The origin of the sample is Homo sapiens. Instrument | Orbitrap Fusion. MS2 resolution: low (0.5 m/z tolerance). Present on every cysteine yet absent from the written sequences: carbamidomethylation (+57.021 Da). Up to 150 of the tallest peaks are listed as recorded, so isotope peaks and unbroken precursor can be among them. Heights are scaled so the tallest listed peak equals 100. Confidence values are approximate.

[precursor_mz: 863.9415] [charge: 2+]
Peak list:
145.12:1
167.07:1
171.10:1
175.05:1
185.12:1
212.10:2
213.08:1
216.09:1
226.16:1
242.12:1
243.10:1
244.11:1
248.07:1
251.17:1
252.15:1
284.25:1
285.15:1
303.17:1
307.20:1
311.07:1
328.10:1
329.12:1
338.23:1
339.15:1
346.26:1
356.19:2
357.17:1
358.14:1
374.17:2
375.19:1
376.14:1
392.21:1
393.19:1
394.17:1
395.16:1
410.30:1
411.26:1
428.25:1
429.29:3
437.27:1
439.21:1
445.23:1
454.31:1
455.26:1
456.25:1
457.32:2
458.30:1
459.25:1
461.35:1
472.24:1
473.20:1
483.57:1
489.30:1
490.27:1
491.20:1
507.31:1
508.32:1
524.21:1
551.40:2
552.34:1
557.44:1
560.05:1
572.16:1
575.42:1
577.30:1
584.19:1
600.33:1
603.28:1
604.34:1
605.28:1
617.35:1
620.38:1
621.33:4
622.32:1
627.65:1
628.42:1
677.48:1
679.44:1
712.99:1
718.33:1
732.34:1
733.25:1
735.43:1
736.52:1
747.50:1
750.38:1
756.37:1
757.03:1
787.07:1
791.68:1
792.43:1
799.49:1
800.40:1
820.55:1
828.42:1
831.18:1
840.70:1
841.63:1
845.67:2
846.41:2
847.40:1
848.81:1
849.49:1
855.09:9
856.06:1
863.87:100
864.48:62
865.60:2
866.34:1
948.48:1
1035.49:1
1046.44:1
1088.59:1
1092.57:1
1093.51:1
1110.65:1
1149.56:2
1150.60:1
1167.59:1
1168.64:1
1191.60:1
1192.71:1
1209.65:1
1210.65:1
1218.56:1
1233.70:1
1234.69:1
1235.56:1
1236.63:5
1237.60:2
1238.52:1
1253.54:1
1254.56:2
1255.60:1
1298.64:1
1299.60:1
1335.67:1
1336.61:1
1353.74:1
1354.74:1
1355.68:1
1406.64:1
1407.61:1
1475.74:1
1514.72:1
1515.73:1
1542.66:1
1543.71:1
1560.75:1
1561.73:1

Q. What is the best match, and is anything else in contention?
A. SGASAVSGGSGVSQR[+10.0083]PFR[+10.0083] (99%)

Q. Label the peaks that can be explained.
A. b2 = 145.12, y1-18 = 167.07, y1 = 185.12, b3 = 216.09, b4-18 = 285.15, b4 = 303.17, a5 = 346.26, b5-18 = 356.19, b5 = 374.17, y3 = 429.29, a6 = 445.23, b6 = 473.20, b8 = 617.35, y13^2 = 677.48, y14^2 = 712.99, b11-18 = 800.40, prec-18^2 = 855.09, y8-18 = 948.48, y9-18 = 1035.49, y10-18 = 1092.57, y10-18 13C = 1093.51, y10 = 1110.65, y11-18 = 1149.56, y11-18 13C = 1150.60, y11 = 1167.59, y11 13C = 1168.64, y12-18 = 1236.63, y12-18 13C = 1237.60, y12 = 1254.56, y12 13C = 1255.60, b15 = 1298.64, b15 13C = 1299.60, y13-18 = 1335.67, y13-18 13C = 1336.61, y13 = 1353.74, y13 13C = 1354.74, b17 = 1542.66, b17 13C = 1543.71

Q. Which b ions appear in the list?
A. b2, b3, b4, b5, b6, b8, b15 and b17.

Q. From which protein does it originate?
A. RNA polymerase II elongation factor ELL (ELL, P55199), residues 191 to 208.

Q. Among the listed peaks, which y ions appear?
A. y1, y3, y10, y11, y12, y13 and y14.